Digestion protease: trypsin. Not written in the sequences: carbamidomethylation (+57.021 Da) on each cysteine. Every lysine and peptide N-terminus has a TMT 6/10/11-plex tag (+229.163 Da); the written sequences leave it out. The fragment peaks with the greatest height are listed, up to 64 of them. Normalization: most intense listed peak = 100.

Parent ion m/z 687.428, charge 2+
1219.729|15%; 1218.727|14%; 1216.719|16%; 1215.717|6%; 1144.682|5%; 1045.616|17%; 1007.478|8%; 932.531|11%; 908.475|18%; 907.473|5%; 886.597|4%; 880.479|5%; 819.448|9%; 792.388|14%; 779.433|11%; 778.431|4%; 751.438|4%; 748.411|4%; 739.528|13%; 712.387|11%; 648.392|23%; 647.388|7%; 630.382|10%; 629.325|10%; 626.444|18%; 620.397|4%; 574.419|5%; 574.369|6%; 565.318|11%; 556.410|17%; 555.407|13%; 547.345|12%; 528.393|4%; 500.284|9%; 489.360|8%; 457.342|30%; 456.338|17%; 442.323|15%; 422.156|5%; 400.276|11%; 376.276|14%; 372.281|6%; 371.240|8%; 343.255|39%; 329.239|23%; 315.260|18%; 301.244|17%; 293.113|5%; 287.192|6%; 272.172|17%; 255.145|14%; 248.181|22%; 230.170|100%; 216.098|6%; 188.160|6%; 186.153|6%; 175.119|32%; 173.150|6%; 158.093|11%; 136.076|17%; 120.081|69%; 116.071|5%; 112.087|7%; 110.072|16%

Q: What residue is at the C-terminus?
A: Arginine (R).

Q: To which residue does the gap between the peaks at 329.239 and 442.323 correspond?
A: For a gap of 113.084, the match is leucine or isoleucine (L/I), with residue mass 113.084.

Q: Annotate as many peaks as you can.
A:
112.087: immonium R-NH3
120.081: immonium F
158.093: y1-NH3
175.119: y1
230.170: cleaved tag
301.244: a1
329.239: b1
442.323: b2
555.407: b3
626.444: b4
739.528: b5
748.411: y6
819.448: y7
886.597: b6
932.531: y8
1045.616: y9

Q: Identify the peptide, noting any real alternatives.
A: VILALFQQGR
Estimated probability: 0.99
Also possible: none
Likely interfering peptide: GIFTMEFSQYEEVPR, 3+, precursor 688.01. Ions: y2 272.172, y3 371.240, b2 400.276, y4 500.284, b3 547.345, y5 629.325, b4 648.392, b5 779.433, y6 792.388, b6 908.475, y8 1007.478